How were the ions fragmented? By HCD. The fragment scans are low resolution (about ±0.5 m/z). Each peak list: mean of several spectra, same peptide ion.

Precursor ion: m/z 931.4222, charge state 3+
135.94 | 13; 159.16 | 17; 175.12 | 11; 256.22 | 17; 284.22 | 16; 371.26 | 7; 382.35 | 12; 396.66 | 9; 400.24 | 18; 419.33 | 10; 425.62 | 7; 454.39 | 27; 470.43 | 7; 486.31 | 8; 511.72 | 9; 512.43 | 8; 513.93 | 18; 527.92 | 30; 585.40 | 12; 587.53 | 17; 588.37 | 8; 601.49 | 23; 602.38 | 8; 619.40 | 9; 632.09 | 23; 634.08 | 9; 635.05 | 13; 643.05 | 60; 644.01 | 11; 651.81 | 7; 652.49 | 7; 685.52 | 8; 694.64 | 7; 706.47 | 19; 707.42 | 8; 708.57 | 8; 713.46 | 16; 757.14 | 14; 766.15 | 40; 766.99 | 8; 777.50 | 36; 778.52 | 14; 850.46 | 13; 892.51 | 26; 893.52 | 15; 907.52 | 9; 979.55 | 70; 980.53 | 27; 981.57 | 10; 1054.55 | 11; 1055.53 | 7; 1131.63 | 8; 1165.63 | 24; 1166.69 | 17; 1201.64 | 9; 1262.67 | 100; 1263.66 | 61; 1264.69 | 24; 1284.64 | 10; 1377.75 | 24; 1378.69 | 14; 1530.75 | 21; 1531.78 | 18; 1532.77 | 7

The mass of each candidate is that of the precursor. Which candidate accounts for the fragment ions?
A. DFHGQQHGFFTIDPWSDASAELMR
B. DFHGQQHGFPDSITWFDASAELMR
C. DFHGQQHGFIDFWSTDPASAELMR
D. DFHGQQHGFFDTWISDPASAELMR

The answer is A, DFHGQQHGFFTIDPWSDASAELMR. Matches among the b and y ions: 26 for A, 16 for B, 14 for C and 16 for D.

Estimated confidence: 0.99
Explained peaks: 175.12 = y1; 419.33 = y3; 619.40 = y5; 706.47 = y6; 777.50 = y7; 892.51 = y8; 979.55 = y9; 1165.63 = y10; 1262.67 = y11; 632.09 = y11++; 1377.75 = y12; 400.24 = b3; 585.40 = b5; 713.46 = b6; 850.46 = b7; 425.62 = b7++; 454.39 = b8++; 1054.55 = b9; 527.92 = b9++; 1201.64 = b10; 651.81 = b11++; 708.57 = b12++; 1530.75 = b13; 766.15 = b13++; 1284.64 = b11-H2O; 643.05 = b11-H2O++; 757.14 = b13-H2O++; 601.49 = b10++ or y5-H2O; 907.52 = b8 or b15++; 159.16 = W immonium; 707.42 = y6 iso1; 778.52 = y7 iso1; 893.52 = y8 iso1; 980.53 = y9 iso1; 1055.53 = b9 iso1; 1166.69 = y10 iso1; 1263.66 = y11 iso1; 1378.69 = y12 iso1; 1531.78 = b13 iso1